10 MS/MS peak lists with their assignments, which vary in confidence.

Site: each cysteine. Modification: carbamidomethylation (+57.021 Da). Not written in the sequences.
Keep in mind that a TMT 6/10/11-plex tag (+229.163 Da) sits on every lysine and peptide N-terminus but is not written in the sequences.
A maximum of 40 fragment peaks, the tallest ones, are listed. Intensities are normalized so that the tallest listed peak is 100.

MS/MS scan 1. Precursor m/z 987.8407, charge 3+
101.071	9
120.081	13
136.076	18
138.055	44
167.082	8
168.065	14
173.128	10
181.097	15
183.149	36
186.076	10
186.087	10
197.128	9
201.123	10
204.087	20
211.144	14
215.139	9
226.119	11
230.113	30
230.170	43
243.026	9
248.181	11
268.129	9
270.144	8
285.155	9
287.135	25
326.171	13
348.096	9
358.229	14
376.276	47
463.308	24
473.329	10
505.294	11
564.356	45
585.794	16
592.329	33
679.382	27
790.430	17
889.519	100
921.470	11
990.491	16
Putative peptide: unidentified

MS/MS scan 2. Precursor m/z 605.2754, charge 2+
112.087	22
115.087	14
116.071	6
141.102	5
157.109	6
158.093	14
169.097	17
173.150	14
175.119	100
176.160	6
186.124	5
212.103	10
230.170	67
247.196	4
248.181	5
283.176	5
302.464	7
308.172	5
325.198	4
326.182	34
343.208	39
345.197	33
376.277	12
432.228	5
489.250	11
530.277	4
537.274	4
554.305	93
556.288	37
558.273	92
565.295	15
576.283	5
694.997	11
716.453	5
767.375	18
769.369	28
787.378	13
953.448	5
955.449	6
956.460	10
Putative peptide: DSGS[Phospho]PNPAR
Assignment confidence: 99%
Ions assigned:
112.087	22	imm R-NH3
115.087	14	none
116.071	6	none
141.102	5	int(PA-CO)
157.109	6	y1-H2O
158.093	14	y1-NH3
169.097	17	int(PA)
173.150	14	none
175.119	100	y1
176.160	6	none
186.124	5	none
212.103	10	int(PN)
230.170	67	whole tag
247.196	4	none
248.181	5	none
283.176	5	none
302.464	7	none
308.172	5	none
325.198	4	y3-H2O
326.182	34	y3-NH3
343.208	39	y3
345.197	33	b1
376.277	12	none
432.228	5	b2
489.250	11	b3
530.277	4	none
537.274	4	y5-NH3
554.305	93	y5
556.288	37	precursor-H3PO4++
558.273	92	b4-H3PO4
565.295	15	none
576.283	5	none
694.997	11	none
716.453	5	none
767.375	18	y8-H3PO4
769.369	28	b6-H3PO4
787.378	13	none
953.448	5	none
955.449	6	none
956.460	10	none

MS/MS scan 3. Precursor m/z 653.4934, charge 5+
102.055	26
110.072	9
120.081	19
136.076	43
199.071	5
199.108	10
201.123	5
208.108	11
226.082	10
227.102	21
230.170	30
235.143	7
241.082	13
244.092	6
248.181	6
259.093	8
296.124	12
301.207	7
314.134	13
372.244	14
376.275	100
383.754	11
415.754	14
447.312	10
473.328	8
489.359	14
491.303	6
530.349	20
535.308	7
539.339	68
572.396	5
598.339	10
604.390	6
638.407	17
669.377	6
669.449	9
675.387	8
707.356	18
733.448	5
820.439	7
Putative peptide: unknown

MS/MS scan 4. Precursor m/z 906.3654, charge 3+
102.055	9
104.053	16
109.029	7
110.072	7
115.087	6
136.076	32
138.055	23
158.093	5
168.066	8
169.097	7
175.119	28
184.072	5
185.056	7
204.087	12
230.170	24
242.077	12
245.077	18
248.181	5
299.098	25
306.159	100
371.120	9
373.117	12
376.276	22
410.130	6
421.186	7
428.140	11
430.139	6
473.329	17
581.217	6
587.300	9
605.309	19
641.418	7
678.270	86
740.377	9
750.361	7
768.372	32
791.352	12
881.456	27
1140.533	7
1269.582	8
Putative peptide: SNSSYLGSDEMGS[Phospho]GDELPCDMR at M+1
Assignment confidence: 98%
Ions assigned:
102.055	9	imm E
104.053	16	imm M
109.029	7	none
110.072	7	none
115.087	6	none
136.076	32	imm Y
138.055	23	none
158.093	5	y1-NH3
168.066	8	none
169.097	7	none
175.119	28	y1
184.072	5	none
185.056	7	none
204.087	12	none
230.170	24	whole tag
242.077	12	none
245.077	18	int(DE)
248.181	5	none
299.098	25	none
306.159	100	y2
371.120	9	none
373.117	12	int(PCD)
376.276	22	none
410.130	6	none
421.186	7	y3
428.140	11	none
430.139	6	none
473.329	17	none
581.217	6	y4
587.300	9	b4-H2O
605.309	19	b4
641.418	7	none
678.270	86	y5
740.377	9	a5
750.361	7	b5-H2O
768.372	32	b5
791.352	12	y6
881.456	27	b6
1140.533	7	b9
1269.582	8	b10

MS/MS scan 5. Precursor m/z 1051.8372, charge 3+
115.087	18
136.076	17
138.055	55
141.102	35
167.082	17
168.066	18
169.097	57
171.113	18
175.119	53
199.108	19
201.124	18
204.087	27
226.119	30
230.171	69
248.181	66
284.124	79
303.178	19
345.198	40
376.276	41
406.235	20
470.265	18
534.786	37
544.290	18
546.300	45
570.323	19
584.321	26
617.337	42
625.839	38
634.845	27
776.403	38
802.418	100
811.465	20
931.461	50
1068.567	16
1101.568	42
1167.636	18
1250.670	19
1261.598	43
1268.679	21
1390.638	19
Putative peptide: no confident match

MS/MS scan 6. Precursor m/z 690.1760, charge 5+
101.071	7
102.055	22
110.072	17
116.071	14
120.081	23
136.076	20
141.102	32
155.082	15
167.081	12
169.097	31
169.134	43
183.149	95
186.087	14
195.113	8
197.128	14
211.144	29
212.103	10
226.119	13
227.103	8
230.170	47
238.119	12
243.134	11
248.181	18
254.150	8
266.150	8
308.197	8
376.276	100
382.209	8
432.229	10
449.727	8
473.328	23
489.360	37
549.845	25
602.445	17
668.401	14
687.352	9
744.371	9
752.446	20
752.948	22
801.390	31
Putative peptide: unidentified

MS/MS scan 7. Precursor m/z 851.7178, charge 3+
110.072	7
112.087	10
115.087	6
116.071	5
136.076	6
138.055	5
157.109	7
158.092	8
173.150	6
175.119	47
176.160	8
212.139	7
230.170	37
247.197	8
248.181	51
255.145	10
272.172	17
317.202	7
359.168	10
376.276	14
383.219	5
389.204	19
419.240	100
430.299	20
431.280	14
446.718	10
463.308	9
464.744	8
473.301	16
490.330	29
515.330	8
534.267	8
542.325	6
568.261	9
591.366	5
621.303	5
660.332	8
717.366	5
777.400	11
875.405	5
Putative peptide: no peptide assigned

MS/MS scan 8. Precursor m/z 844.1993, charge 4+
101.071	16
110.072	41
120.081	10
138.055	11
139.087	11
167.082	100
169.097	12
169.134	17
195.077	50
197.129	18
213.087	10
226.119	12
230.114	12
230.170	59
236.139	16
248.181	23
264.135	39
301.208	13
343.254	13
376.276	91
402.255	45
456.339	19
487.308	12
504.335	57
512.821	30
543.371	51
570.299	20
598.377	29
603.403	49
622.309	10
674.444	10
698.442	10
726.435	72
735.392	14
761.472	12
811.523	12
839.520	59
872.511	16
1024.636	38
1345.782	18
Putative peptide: unassigned

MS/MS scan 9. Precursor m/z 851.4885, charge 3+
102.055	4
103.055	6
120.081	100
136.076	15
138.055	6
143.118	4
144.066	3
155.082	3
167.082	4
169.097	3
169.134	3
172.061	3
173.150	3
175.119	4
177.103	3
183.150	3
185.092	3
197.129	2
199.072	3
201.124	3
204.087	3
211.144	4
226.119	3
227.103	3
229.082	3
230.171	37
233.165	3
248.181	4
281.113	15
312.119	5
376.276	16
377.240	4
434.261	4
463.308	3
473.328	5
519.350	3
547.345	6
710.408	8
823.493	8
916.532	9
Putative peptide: unidentified

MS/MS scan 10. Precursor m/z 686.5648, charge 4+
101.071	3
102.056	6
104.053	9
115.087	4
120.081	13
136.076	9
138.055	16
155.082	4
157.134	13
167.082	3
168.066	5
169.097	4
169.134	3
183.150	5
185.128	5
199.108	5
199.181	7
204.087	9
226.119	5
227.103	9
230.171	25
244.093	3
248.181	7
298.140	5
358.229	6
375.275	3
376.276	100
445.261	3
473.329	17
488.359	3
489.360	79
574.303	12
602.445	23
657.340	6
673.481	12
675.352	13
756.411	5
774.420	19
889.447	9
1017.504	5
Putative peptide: QSETVDQNS[Phospho]DS[Phospho]DEMLAILK at M+2
Assignment confidence: 95%
Runners-up: QSETVDQN[Deamidated]S[Phospho]DS[Phospho]DEMLAILK at M+1, probability 5%
The 1 Da shift has two readings: isotope or deamidation.
Ions assigned under the best match:
101.071	3	imm Q
102.056	6	imm E
104.053	9	imm M
115.087	4	none
120.081	13	none
136.076	9	none
138.055	16	none
155.082	4	none
157.134	13	int(LA-CO)
167.082	3	none
168.066	5	none
169.097	4	none
169.134	3	none
183.150	5	none
185.128	5	int(LA)
199.108	5	none
199.181	7	none
204.087	9	none
226.119	5	none
227.103	9	none
230.171	25	whole tag
244.093	3	int(DQ)
248.181	7	none
298.140	5	none
358.229	6	b1
375.275	3	none
376.276	100	y1
445.261	3	b2
473.329	17	none
488.359	3	none
489.360	79	y2
574.303	12	b3
602.445	23	y3
657.340	6	b4-H2O
673.481	12	y4
675.352	13	b4
756.411	5	b5-H2O
774.420	19	b5
889.447	9	b6
1017.504	5	b7

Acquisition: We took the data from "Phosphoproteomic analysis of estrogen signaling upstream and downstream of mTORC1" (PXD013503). The sample was sourced from Homo sapiens. The instrument in this experiment was Q Exactive.